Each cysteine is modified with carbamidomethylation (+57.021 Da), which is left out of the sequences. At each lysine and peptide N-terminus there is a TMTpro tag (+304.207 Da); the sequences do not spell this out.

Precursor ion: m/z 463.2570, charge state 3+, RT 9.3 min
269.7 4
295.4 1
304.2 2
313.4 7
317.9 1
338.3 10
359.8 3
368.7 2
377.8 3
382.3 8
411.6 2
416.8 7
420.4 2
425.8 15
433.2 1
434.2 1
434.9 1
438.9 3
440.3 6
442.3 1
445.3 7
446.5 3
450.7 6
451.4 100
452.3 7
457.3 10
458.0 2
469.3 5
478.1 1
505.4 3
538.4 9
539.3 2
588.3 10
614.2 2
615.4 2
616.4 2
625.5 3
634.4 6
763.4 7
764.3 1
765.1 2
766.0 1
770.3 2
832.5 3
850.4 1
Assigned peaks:
451.4: y1 +K
538.4: y2 +S
625.5: y3 +S
313.4: y3++
377.8: y4++ +E
505.4: b2 +EA
634.4: b3 +E
763.4: b4 +E
382.3: b4++
850.4: b5 +S
425.8: b5++
832.5: b5-H2O
416.8: b5-H2O++
457.3: parent-H2O+++
452.3: y1 13C
539.3: y2 13C
764.3: b4 13C
Candidate peptides: {"EAEESSK": 0.99}
PTMs: only the fixed ones | Molecular formula: C46[13C]14H100N10[15N]4O22 | Theoretical neutral mass: 1386.7488 Da | Error: +0.3 ppm | Backbone bonds with an ion: 5 of 6 | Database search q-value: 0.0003 | Protein match: Signal recognition particle receptor subunit alpha (Srpra, Q9DBG7)

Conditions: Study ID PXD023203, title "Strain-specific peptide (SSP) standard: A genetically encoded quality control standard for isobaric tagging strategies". Source species: Mus musculus. Sample conditions: material: liver; mixed channels: liver from 8 mouse strains (129S1/SvImJ, A/J, C57BL/6J, CAST/EiJ, NOD/ShiLtJ, NZO/HlLtJ, PWK/PhJ, WSB/EiJ). The sample was digested using trypsin. Instrument = Orbitrap Eclipse; fragmentation = CID. Expect fragment mass errors of up to 0.5 m/z.